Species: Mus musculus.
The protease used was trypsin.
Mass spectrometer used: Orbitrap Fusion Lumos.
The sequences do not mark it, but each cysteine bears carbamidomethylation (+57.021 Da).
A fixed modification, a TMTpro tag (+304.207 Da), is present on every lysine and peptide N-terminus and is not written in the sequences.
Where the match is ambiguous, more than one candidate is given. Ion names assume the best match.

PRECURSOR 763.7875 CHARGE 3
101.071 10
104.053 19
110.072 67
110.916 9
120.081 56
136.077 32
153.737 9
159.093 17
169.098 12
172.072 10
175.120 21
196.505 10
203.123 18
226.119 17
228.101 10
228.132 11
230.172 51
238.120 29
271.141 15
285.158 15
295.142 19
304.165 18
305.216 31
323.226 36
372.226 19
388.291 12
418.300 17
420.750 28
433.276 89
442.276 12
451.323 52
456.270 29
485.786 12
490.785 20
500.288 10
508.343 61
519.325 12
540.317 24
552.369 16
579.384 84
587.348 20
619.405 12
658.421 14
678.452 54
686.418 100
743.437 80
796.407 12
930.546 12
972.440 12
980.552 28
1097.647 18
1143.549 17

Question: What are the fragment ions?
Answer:
686.418  b4
433.276  b1
579.384  y3
743.437  b5
508.343  y2
678.452  y4
451.323  y1
305.216  tag ion
980.552  b8-H2O
587.348  b3
104.053  immonium M
1097.647  b9
226.119  GPA internal
285.158  GNL internal
271.141  VGN internal
658.421  a4
169.098  PA internal
101.071  immonium Q
172.072  GN internal

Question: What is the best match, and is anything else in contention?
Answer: {"QPGVGPASVMVGNLVAGK": 0.90}

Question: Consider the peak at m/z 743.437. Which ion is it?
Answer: m/z 743.437 is identified as b5, representing the first 5 residues (QPGVG), charge 1+.

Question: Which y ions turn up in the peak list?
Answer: y1, y2, y3 and y4.

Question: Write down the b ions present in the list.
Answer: b1, b3, b4, b5 and b9.

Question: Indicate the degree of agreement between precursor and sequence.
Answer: Theory gives m/z 763.7797; the error is then +10.3 ppm.